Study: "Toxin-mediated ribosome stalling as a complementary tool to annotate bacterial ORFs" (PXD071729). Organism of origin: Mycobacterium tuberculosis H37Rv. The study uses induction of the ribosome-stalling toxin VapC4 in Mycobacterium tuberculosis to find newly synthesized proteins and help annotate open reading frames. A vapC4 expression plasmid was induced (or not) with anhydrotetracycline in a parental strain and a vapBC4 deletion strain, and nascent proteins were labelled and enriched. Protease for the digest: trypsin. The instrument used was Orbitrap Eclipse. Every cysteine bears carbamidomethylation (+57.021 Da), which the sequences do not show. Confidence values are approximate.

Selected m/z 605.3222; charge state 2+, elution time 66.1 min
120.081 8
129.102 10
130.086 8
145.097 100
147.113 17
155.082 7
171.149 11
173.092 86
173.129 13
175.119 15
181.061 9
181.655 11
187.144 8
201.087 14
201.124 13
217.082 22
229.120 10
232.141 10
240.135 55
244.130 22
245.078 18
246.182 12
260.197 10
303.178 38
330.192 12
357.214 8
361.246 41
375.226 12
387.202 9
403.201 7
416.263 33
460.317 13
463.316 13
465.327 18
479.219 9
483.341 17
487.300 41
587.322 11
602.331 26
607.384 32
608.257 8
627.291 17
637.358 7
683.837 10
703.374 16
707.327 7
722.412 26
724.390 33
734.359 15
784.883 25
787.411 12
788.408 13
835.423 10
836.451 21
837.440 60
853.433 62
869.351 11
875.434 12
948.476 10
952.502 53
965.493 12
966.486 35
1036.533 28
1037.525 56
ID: GTVVESYVEVK
Chance of being right: 99%
Elemental formula: C54H88N12O19
Calculated monoisotopic mass: 1208.6289 Da
Share of listed intensity explained: 21%
Bond coverage: 7 of 10
Taxon: Mycobacterium tuberculosis
Precursor neutral mass: 1208.630 Da
Order not shown by the fragments: G1-V3, Y7-V8
Peak annotations:
y1-H2O	129.102
y1-NH3	130.086
y1	147.113
b3-H2O	240.135
y2	246.182
b4	357.214
y3	375.226
int. VESY	479.219
y5	637.358
y6	724.390
b8	835.423
y7	853.433
y8	952.502
Another precursor seems to contribute: TAAENDFVTLK, charge 2, m/z 604.81; its peaks: b2 173.092, b3 244.130, y2 260.197, y3 361.246, y4 460.317, y5 607.384, y6 722.412, y7 836.451, y8 965.493, y9 1036.533